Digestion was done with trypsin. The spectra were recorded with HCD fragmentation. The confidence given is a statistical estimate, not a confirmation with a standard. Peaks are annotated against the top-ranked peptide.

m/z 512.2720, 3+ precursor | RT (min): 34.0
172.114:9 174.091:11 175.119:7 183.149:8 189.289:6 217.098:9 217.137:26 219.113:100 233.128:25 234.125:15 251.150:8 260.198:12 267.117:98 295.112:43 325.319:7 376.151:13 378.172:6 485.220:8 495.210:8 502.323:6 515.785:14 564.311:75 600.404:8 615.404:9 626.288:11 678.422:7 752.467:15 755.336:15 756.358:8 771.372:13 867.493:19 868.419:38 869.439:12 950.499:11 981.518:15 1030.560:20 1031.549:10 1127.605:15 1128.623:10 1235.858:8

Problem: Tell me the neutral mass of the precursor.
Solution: M = (m/z − 1.00728) × 3 = 1533.794 Da.

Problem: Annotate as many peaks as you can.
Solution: y2 +IK (260.198); y4 +EL (502.323); y5 +L (615.404); y6 +H (752.467); y7 +D (867.493); y8 +Y (1030.560); y8 2+ (515.785); y9 +P (1127.605); y9 2+ (564.311); b2 +YM (295.112); a2 (267.117); int. HL (251.150); int. PYD (376.151); int. PYDHLE (755.336)

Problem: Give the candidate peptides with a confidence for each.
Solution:
  YMIPYDHLELIK	99%

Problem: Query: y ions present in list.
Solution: y2, y4, y5, y6, y7, y8 and y9.

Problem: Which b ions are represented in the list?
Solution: b2.

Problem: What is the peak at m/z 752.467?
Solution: The signal at m/z 752.467 corresponds to y6, namely the last 6 residues (HLELIK), charge 1+.